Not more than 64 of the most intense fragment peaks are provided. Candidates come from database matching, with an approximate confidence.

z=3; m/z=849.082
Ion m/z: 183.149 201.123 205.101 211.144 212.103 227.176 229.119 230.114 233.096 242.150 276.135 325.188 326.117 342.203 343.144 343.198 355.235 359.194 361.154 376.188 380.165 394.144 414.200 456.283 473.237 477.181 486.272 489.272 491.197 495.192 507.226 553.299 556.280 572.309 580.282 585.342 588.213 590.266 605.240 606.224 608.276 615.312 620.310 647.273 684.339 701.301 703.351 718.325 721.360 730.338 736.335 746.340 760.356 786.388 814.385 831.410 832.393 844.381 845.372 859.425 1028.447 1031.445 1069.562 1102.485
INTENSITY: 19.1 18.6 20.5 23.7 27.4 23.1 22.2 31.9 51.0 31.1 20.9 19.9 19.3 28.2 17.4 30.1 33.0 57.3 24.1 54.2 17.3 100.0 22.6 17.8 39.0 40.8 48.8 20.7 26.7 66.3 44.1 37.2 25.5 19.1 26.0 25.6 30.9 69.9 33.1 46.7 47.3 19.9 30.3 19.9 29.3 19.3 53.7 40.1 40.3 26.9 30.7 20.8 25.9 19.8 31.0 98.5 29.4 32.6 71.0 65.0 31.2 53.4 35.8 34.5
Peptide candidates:
1. IGM[Oxidation]AEEIVPLFQVAWN[Deamidated]DAANPDK: 98%
Modified residues: oxidation on M3 and deamidation on N16; Chemical formula: C114H173N27O37S; Calculated monoisotopic mass: 2544.2206 Da; Protein's organism: Saccharomyces cerevisiae
Fragment annotation: y8 at 845.37, b8 at 859.43, y3 at 359.19, y9 at 1031.45, int PLFQ at 486.27, y9-H2O(2+) at 507.23, y4 at 473.24, b10 at 1069.56, y10 at 1102.49, int EIV at 342.20, y7 at 730.34, b7 at 760.36, int PLFQV at 585.34, b4-CH4SO at 325.19, y6 at 615.31, b6 at 647.27

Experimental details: This sample is of Saccharomyces cerevisiae origin. Proteolytic enzyme: trypsin. Acquisition was done on Orbitrap Fusion Lumos. Processing: isotope clusters collapsed and converted to charge 1; other peaks left as measured.